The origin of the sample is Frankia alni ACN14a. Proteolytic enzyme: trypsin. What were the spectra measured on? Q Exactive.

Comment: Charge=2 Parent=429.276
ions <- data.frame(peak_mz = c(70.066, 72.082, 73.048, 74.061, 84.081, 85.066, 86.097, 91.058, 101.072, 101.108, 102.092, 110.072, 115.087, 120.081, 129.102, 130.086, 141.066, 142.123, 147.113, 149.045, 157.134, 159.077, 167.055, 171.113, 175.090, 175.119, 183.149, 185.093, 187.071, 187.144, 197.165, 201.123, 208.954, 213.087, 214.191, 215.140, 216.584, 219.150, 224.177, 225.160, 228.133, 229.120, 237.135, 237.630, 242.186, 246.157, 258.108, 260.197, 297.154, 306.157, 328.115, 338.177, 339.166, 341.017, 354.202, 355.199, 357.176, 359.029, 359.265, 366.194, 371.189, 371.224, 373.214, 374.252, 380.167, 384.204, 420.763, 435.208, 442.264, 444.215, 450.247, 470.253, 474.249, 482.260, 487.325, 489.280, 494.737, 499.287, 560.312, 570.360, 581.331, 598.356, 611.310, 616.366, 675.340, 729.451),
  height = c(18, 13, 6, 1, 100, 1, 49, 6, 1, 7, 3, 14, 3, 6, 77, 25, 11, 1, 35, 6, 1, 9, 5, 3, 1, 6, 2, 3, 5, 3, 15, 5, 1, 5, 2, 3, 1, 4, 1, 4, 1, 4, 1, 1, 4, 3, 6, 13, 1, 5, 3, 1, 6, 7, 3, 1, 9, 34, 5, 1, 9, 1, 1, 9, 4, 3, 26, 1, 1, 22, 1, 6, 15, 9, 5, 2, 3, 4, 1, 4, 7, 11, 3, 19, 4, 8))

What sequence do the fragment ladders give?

Since the precursor at m/z 429.276 has charge 2+, its neutral mass is 856.537 Da.

The y ladder begins at 19.018 (water plus a proton) and is read from the C-terminus:
y1 147.113: +128.095 = K
y2 260.197: +113.084 = L/I
y3 359.265: +99.068 = V
y4 487.325: +128.060 = Q
y5 616.366: +129.041 = E
y6 729.451: +113.085 = L/I
Final y -> MH+: 128.09 = K

b ions in order from the N-terminus, measured from a proton (1.007):
b2 242.186: +241.179 = a gap consistent with K + L/I
b3 371.224: +129.038 = E
b4 499.287: +128.063 = Q
b5 598.356: +99.069 = V
Remainder from the last b ion to MH+ minus water: 241.18 = a gap consistent with K + L/I

The matched peptide is KIEQVLK, calculated mass 856.538 Da. Note that the steps do not separate L from I.

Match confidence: almost certain
Marked peaks:
147.113,y1
260.197,y2
359.265,y3
487.325,y4
616.366,y5
729.451,y6
242.186,b2
371.224,b3
499.287,b4
598.356,b5
129.102,y1-H2O
130.086,y1-NH3
224.177,b2-H2O
225.160,b2-NH3
354.202,b3-NH3
482.260,b4-NH3
581.331,b5-NH3
101.108,a1
214.191,a2
570.360,a5
420.763,precursor-NH3++
339.166,int(EQV-H2O)
357.176,int(EQV)
371.189,int(IEQ)
72.082,imm(V)
84.081,imm(K-NH3)
86.097,imm(L/I)
101.072,imm(Q)
Probable co-eluting peptide: ADLTPDDADARK (3+), giving b2 187.071, y3 374.252, y4 489.280, y5 560.312, y6 675.340